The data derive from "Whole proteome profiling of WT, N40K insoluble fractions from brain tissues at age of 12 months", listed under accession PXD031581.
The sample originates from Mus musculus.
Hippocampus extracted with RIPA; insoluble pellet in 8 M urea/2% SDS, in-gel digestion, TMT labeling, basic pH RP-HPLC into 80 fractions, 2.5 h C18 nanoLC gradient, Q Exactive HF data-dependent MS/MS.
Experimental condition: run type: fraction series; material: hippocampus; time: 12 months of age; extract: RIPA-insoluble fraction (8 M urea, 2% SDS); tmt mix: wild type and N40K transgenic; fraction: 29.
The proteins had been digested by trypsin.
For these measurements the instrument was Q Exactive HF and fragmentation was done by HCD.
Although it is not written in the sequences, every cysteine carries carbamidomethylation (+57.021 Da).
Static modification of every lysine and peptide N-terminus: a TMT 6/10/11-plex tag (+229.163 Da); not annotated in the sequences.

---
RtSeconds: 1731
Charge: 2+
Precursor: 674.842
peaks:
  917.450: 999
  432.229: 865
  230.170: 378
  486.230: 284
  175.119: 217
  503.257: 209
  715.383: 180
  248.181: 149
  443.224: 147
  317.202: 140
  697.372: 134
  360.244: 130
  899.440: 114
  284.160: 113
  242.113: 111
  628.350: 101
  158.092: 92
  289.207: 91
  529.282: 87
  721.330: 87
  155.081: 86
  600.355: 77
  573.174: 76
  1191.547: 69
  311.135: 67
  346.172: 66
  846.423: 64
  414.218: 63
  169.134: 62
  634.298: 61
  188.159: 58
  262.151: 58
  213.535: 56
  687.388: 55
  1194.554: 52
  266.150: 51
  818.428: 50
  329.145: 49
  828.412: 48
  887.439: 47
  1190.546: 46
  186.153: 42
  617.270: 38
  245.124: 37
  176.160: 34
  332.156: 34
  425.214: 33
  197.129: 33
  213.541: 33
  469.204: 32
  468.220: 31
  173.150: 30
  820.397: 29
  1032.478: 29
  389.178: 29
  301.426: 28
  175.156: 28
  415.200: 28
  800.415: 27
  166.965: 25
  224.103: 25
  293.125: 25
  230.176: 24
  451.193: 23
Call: SDPVSMPGSSR (99%)
Modifications: only the fixed ones
Chemical formula: C52[13C]4H94N15[15N]O20S
Bond coverage: 8 of 10
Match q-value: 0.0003
From protein: BCAS3 microtubule associated cell migration factor (Bcas3, Q8CCN5)
Position in protein: 797-807
Precursor neutral mass: 1347.669 Da
Residues the ladder does not order: P7-S9
Labelled peaks: 155.081 [internal PG], 158.092 [y1-NH3], 169.134 [internal PV-CO], 175.119 [y1], 197.129 [internal PV], 224.103 [internal PGS-H2O], 230.170 [intact tag], 242.113 [internal PGS], 245.124 [y2-NH3], 262.151 [y2], 266.150 [internal PVS-H2O], 284.160 [internal PVS], 289.207 [a1], 317.202 [b1], 329.145 [internal PGSS], 332.156 [y3-NH3], 389.178 [y4-NH3], 414.218 [b2-H2O], 415.200 [internal PVSM], 432.229 [b2], 486.230 [y5-NH3], 503.257 [y5], 529.282 [b3], 600.355 [a4], 617.270 [y6-NH3], 628.350 [b4], 634.298 [y6], 687.388 [a5], 697.372 [b5-H2O], 715.383 [b5], 721.330 [y7], 818.428 [a6], 820.397 [y8], 828.412 [b6-H2O], 846.423 [b6], 899.440 [y9-H2O], 917.450 [y9], 1032.478 [y10]